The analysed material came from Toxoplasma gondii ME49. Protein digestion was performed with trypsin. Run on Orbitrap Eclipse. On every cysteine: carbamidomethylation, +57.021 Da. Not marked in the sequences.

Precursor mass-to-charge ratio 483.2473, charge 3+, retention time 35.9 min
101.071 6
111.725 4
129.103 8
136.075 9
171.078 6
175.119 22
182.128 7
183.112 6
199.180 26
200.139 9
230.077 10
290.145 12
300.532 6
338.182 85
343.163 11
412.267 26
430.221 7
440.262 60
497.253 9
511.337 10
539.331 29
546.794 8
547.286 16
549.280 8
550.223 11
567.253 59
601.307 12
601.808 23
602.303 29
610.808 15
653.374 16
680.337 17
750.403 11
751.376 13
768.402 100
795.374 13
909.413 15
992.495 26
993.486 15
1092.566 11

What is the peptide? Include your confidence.
RPSVVNDINDYR (very strong)

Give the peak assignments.
136.075  imm(Y)
175.119  y1
230.077  internal-ND
338.182  y2
343.163  internal-NDI
412.267  a4
440.262  b4
511.337  a5
539.331  b5
550.223  y4-NH3
567.253  y4
653.374  b6
680.337  y5
751.376  b7-NH3
768.402  b7
909.413  y7